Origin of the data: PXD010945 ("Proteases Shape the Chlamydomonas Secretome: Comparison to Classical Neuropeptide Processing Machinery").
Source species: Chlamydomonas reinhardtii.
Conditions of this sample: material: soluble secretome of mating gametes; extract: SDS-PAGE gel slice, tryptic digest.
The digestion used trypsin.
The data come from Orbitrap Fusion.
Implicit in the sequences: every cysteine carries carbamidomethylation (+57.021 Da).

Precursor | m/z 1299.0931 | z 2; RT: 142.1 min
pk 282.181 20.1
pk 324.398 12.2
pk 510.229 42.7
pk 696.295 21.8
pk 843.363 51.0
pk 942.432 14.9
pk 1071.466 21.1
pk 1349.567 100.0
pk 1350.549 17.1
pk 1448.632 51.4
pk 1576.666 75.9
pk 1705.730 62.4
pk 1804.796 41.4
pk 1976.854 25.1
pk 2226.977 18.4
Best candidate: VSLASYGDVEGAVYDEVFGEGYDR
Estimated confidence: confident
Explained intensity: 95%; Bond coverage: 12 of 23; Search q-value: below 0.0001; Protein match: Uncharacterized protein (CHLRE_07g347150v5, A0A2K3DL15); Residues: 108-131; Organism: Chlamydomonas reinhardtii; Neutral mass: 2596.172 Da; Order taken from the database: V1-A4, S5-Y6, G7-D8, G11-A12, Y14-D15, G19-E20, G21-R24
Peaks accounted for: 282.181 (b3-H2O), 510.229 (y4), 696.295 (y6), 843.363 (y7), 942.432 (y8), 1071.466 (y9), 1349.567 (y11), 1448.632 (y12), 1576.666 (y14), 1705.730 (y15), 1804.796 (y16), 1976.854 (y18), 2226.977 (y20)